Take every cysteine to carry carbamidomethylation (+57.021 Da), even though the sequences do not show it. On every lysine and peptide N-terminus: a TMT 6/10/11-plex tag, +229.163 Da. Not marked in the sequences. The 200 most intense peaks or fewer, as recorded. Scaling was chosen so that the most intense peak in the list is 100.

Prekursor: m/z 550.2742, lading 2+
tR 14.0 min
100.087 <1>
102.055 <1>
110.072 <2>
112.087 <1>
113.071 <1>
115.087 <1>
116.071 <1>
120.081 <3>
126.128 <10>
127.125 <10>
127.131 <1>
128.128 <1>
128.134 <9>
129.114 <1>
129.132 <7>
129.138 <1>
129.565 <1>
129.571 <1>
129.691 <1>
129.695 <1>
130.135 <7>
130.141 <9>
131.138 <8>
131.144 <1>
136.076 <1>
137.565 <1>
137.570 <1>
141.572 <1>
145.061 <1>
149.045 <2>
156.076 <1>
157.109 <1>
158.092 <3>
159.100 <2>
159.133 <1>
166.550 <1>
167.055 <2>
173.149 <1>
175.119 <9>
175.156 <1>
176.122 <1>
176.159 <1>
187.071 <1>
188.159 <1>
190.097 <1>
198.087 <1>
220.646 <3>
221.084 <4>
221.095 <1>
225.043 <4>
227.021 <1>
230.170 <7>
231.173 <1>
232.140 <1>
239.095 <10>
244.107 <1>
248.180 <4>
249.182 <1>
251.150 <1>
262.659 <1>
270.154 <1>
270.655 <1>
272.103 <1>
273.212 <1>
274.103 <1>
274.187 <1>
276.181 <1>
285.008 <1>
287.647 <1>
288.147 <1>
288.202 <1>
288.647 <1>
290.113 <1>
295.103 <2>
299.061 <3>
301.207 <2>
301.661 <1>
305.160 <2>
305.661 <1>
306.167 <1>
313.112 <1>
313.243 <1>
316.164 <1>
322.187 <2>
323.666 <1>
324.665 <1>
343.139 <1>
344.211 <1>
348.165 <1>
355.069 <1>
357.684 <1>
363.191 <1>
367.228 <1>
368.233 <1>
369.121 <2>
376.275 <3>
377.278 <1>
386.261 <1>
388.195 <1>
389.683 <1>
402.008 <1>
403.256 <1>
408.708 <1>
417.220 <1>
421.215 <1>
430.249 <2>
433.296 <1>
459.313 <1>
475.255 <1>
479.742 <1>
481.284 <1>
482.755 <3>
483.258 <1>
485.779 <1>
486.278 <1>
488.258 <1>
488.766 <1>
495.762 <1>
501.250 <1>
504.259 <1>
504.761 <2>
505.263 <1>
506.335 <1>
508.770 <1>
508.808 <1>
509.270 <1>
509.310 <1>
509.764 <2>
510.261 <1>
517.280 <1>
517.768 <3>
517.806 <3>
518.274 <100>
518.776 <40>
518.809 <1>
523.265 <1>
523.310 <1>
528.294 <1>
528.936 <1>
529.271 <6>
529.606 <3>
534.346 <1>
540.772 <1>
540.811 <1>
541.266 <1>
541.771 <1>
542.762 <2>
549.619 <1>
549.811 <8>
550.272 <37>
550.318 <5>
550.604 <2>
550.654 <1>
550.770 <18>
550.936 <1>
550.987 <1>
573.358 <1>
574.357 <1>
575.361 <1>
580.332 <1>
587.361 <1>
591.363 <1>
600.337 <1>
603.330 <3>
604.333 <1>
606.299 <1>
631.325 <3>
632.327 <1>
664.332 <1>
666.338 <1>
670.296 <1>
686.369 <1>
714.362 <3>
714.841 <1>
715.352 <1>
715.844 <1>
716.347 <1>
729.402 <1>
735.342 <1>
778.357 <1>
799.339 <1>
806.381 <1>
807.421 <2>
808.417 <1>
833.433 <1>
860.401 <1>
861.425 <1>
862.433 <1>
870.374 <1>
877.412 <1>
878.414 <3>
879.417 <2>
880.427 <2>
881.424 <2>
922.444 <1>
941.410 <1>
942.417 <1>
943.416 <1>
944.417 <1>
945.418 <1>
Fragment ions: parent-CH4SO²⁺ (518.274), parent-CH4SO²⁺+i (518.776), parent²⁺ (550.272), reporter ion (127.125), reporter ion (126.128), y1 (175.119), reporter ion (128.134), reporter ion (130.141), reporter ion (131.138), reporter ion (129.132), cleaved tag (230.170), reporter ion (130.135), imm F (120.081), y1-NH3 (158.092), b4 (631.325), b5-CH4SO (714.362), a4 (603.330), y2-NH3 (305.160), y2 (322.187), b2 (430.249), b1 (301.207), imm R-NH3 (112.087), y5-CH4SO (606.299), parent-H2O²⁺ (541.266), b6-CH4SO (861.425), a1 (273.212), b5 (778.357), b3 (517.280), reporter ion (127.131), reporter ion (128.128), reporter ion (129.138), parent-H2O²⁺+i (541.771), y2-NH3+i (306.167), imm E (102.055), cleaved tag+i (231.173), y5 (670.296), b4+i (632.327), reporter ion (131.144), y6 (799.339), y1+i (176.122), y1-H2O (157.109), y6-CH4SO (735.342), a4+i (604.333), b6-CH4SO+i (862.433), imm R (129.114)
Proposed sequence: AESNM(+15.99)FR
Conf.: 90%
Mods: oxidation on M5 | Molecular formula: C43[13C]4H75N12[15N]O15S | Monoisotopic mass: 1098.5331 Da | Precursor mass error: +0.7 ppm | Matched intensity: 62% | Measured neutral mass: 1098.534 Da | Residues the ladder does not order: none

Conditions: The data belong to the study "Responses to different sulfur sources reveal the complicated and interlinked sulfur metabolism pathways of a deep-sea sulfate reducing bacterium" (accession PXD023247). The sample analysed here came from Oceanidesulfovibrio marinus. Sample details: run type: fraction series; strain: CS1; material: cells. The enzyme used for digestion was trypsin. MS/MS on Q Exactive Plus, fragmentation by HCD.